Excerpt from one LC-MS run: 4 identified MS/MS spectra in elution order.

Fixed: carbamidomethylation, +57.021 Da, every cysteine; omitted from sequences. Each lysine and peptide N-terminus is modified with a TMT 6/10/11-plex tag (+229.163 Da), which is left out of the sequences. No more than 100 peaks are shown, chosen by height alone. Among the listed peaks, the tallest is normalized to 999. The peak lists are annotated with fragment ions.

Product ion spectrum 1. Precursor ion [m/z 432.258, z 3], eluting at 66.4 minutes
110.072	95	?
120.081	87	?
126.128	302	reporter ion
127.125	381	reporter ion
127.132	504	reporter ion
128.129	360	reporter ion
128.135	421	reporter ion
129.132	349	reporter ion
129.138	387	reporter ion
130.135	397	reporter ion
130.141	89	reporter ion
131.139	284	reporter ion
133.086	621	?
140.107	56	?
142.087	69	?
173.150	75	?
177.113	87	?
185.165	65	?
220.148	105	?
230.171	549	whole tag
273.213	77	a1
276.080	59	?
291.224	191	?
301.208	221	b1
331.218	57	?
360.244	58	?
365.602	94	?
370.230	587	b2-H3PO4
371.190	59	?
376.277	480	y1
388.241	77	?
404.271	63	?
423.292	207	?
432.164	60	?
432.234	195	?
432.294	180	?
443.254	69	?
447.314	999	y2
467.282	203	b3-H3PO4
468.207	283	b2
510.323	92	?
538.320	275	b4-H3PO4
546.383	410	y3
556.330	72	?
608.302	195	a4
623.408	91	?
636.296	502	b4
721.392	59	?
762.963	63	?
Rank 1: AS(ph)PALVAK
Assignment confidence: 99%
Molecular formula: C50[13C]8H102N11[15N]2O17P
Bonds covered: 6 of 7

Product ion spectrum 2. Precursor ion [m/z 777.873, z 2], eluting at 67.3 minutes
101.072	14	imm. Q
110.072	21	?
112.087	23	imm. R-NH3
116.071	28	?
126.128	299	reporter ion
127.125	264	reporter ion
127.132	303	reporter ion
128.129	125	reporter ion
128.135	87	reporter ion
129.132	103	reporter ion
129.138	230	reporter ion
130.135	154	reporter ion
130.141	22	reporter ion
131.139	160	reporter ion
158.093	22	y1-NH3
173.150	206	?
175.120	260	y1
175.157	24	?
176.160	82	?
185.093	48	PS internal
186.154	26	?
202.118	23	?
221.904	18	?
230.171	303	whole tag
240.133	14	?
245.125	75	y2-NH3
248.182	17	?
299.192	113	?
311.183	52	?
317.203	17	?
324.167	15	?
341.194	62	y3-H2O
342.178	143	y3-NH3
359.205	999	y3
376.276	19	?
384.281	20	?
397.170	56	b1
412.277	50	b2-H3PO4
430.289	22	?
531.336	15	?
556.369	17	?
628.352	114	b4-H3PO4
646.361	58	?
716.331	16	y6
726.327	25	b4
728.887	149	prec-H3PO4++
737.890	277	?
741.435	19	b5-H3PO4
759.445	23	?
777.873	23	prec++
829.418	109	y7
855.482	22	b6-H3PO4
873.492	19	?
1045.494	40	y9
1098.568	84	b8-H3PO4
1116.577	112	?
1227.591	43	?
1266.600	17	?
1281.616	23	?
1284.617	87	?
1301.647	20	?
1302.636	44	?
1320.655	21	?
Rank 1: S(ph)LTDLNQDPSR
Assignment confidence: 95%
Molecular formula: C58[13C]4H105N17[15N]O26P
Bonds covered: 6 of 10

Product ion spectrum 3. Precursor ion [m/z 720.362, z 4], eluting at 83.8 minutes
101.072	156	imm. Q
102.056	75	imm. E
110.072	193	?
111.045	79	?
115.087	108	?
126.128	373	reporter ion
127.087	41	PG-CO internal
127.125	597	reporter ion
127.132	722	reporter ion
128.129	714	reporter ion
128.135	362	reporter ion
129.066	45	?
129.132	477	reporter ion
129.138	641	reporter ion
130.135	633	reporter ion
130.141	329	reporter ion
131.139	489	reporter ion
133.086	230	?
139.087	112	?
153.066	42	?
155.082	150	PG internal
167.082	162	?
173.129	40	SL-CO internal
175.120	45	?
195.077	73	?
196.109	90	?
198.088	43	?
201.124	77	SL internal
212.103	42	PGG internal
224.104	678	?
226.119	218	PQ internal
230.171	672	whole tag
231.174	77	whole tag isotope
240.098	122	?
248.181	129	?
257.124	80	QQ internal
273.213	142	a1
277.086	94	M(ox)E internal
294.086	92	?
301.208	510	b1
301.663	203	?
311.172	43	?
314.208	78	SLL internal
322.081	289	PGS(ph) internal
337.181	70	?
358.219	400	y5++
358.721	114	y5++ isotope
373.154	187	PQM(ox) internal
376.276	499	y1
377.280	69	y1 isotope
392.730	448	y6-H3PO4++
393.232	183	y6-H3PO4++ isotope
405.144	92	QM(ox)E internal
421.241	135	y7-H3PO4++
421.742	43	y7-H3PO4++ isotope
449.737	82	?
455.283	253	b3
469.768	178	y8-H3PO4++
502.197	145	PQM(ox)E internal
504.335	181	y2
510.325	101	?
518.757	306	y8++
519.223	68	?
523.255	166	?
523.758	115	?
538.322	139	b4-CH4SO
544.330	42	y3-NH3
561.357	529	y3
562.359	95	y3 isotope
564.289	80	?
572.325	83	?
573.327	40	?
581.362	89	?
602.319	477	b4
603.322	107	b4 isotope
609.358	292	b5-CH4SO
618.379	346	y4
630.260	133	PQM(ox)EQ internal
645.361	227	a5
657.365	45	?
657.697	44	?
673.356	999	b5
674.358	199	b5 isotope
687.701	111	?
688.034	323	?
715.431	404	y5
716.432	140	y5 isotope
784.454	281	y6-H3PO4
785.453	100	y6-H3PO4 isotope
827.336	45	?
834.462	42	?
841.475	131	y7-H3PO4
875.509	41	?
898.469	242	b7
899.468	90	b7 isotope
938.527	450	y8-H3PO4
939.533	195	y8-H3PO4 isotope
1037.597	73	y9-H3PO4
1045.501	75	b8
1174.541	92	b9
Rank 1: APGM(ox)APQM(ox)EQQSLLVPGS(ph)PGGQK
Assignment confidence: 99%
Molecular formula: C114[13C]8H203N30[15N]2O41PS2
Bonds covered: 13 of 22

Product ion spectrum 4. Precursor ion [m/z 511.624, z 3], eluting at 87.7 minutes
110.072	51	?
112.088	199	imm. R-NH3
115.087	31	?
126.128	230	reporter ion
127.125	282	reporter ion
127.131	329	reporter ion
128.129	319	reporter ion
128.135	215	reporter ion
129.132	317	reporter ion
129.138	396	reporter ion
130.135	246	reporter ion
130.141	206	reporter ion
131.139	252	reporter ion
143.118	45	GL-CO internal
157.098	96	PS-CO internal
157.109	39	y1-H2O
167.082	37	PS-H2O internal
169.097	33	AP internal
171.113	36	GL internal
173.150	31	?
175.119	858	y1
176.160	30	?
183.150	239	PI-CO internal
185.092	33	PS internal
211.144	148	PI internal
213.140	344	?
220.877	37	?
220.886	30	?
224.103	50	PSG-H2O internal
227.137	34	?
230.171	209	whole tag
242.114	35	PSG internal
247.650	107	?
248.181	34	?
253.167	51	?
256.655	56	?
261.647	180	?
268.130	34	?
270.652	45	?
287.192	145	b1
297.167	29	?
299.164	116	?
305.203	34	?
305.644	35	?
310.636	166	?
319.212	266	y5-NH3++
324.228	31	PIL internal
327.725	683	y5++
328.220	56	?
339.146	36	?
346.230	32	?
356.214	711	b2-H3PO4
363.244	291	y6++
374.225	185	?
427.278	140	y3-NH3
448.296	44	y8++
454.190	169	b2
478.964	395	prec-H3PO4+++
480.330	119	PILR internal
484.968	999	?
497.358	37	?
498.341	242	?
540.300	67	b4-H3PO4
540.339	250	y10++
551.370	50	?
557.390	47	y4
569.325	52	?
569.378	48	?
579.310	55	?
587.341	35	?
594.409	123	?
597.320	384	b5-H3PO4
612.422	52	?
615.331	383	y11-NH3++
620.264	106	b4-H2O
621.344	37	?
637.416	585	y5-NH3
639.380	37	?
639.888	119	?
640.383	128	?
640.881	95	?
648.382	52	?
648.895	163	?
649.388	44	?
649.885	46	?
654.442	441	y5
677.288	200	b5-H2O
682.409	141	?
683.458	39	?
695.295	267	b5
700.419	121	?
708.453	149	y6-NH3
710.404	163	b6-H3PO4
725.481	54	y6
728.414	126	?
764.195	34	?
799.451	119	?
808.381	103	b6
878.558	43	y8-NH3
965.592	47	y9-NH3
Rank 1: GS(ph)PSGLAPILRR
Assignment confidence: 99%
Molecular formula: C61[13C]4H115N19[15N]O20P
Bonds covered: 8 of 11

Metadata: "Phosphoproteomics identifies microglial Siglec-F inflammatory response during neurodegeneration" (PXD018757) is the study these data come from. The sample derives from Mus musculus. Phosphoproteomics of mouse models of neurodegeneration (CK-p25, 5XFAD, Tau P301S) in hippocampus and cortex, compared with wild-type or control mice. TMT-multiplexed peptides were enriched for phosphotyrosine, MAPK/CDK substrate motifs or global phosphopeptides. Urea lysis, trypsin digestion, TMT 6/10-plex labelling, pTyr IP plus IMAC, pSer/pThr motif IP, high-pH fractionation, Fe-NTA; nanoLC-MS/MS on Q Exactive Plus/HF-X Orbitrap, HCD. The sample: method: TMT labelled, phosphopeptide enrichment, LC-MS/MS. Protease used: trypsin. The peptide ions were fragmented by HCD.